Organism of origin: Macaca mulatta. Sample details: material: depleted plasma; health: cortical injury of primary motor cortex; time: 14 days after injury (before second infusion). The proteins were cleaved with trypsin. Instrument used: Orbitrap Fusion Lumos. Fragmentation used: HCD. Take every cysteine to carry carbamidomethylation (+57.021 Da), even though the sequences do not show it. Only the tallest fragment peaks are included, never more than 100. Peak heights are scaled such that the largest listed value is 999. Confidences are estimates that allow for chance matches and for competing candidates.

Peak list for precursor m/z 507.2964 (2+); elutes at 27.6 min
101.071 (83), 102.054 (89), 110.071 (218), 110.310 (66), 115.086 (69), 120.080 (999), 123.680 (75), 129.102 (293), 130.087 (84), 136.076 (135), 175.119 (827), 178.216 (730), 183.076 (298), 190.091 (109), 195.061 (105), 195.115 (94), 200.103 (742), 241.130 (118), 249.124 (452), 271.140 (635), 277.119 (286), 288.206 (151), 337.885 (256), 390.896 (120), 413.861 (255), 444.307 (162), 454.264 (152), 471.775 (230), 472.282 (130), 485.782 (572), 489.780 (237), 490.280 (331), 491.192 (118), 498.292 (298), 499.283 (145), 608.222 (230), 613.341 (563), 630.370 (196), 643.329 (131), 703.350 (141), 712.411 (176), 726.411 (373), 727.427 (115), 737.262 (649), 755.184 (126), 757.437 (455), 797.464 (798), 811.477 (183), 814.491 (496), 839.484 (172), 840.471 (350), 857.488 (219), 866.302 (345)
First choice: AQALGERLR
Confidence: 99%
PTMs: none
Precursor error: +0.5 ppm
Intensity explained: 39%
Bond coverage: 7 of 8
Source protein: Apolipoprotein E (APOE, I2CYL7)
Taxon: Macaca mulatta
Neutral mass: 1012.578 Da
Order not shown by the fragments: G5-E6
Ion assignments:
175.119	y1
797.464	y7-NH3
200.103	b2
271.140	b3
613.341	y5-NH3
814.491	y7
498.292	precursor-H2O^2+
183.076	b2-NH3
471.775	y8^2+
630.370	y5
811.477	a8
839.484	b8
444.307	y3
288.206	y2
102.054	Imm-E
101.071	Imm-Q